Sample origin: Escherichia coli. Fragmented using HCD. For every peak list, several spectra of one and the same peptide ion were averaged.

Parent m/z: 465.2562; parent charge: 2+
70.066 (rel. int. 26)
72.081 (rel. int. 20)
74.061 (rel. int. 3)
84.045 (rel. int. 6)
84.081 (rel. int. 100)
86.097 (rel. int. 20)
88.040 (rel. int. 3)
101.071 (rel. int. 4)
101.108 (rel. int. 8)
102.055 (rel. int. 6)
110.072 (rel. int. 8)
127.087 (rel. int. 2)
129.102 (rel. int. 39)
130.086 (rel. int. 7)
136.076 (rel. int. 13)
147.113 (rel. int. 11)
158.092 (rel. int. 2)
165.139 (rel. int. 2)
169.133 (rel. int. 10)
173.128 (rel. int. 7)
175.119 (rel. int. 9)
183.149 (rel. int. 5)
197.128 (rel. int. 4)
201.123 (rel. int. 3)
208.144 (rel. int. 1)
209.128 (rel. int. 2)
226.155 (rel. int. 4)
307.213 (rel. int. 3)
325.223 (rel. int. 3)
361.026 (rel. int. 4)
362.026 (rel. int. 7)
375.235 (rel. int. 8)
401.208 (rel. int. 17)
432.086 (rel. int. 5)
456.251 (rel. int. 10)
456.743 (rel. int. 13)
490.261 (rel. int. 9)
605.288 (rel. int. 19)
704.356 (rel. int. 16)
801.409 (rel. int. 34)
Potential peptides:
#1 KPVN(deam)DLSR | firm, 99%
Modified residues: deamidation on N4; Explained intensity: 74%; Protein match: Phosphate acetyltransferase (pta, P0A9M8); Residues: 685-692; Stretches of unproven order: L6-S7
Ion assignments:
70.066 (rel. int. 26) "imm(P)"
72.081 (rel. int. 20) "imm(V)"
74.061 (rel. int. 3) "n/a"
84.045 (rel. int. 6) "n/a"
84.081 (rel. int. 100) "imm(K-NH3)"
86.097 (rel. int. 20) "imm(L/I)"
88.040 (rel. int. 3) "imm(D)"
101.071 (rel. int. 4) "n/a"
101.108 (rel. int. 8) "a1"
102.055 (rel. int. 6) "n/a"
110.072 (rel. int. 8) "n/a"
127.087 (rel. int. 2) "n/a"
129.102 (rel. int. 39) "n/a"
130.086 (rel. int. 7) "n/a"
136.076 (rel. int. 13) "n/a"
147.113 (rel. int. 11) "n/a"
158.092 (rel. int. 2) "y1-NH3"
165.139 (rel. int. 2) "n/a"
169.133 (rel. int. 10) "internal PV-CO"
173.128 (rel. int. 7) "internal LS-CO"
175.119 (rel. int. 9) "y1"
183.149 (rel. int. 5) "n/a"
197.128 (rel. int. 4) "internal PV"
201.123 (rel. int. 3) "internal LS"
208.144 (rel. int. 1) "b2-H2O"
209.128 (rel. int. 2) "b2-NH3"
226.155 (rel. int. 4) "b2"
307.213 (rel. int. 3) "b3-H2O"
325.223 (rel. int. 3) "b3"
361.026 (rel. int. 4) "n/a"
362.026 (rel. int. 7) "n/a"
375.235 (rel. int. 8) "y3"
401.208 (rel. int. 17) "y7++"
432.086 (rel. int. 5) "n/a"
456.251 (rel. int. 10) "parent-H2O++"
456.743 (rel. int. 13) "parent-NH3++"
490.261 (rel. int. 9) "y4"
605.288 (rel. int. 19) "y5"
704.356 (rel. int. 16) "y6"
801.409 (rel. int. 34) "y7"